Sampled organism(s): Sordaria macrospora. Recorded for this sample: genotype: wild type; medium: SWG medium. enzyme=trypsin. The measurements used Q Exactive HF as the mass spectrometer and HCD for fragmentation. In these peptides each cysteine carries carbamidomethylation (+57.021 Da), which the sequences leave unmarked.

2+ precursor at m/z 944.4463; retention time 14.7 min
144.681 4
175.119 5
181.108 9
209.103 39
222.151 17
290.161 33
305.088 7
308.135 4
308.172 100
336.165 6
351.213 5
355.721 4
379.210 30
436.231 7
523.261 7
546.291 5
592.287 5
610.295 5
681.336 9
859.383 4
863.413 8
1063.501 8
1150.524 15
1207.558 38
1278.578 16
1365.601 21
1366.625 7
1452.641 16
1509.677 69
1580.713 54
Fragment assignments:
175.119 y1
181.108 int(HA-CO)
209.103 int(HA)
290.161 b3-H2O
308.172 b3
351.213 a4
379.210 b4
436.231 b5
523.261 b6
546.291 y5
592.287 b7-H2O
610.295 b7
681.336 b8
859.383 y18 2+
863.413 y8
1063.501 y10
1150.524 y11
1207.558 y12
1278.578 y13
1365.601 y14
1452.641 y15
1509.677 y16
1580.713 y17
Interpretation: AVHAGSSAGSAESETGSVQR
Probability: 0.99
PTMs: none
Chemical formula: C74H122N26O32
Calculated monoisotopic mass: 1886.8718 Da
Error: +3.3 ppm
Bonds covered: 12 of 19
Protein's organism: Sordaria macrospora
Neutral mass: 1886.878 Da